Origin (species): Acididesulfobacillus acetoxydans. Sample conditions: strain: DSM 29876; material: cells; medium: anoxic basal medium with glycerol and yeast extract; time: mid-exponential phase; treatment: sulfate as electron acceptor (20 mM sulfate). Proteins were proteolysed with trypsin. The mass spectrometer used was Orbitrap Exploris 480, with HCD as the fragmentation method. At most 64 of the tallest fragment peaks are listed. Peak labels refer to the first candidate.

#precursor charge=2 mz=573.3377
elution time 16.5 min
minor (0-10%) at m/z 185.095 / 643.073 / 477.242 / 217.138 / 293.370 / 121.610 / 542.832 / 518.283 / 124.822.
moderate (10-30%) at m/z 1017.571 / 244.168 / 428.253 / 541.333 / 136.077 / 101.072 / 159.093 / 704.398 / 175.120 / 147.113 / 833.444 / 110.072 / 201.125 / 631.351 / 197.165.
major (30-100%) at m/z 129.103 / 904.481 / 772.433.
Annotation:
- y1 +K, 147.11
- y2 +P, 244.17
- y4 +PS, 428.25
- y5 +L, 541.33
- y6 +Y, 704.40
- y7 +E, 833.44
- y8 +A, 904.48
- y9 +I, 1017.57
- y1-H2O, 129.10
- internal PS, 185.10
- imm. Y, 136.08
Call: KIAEYLPSPK
How sure: almost certain
Calculated monoisotopic mass: 1144.6492 Da | Error: +10.1 ppm | Neutral mass: 1144.661 Da | Order not fixed by the main ion series: P7-S8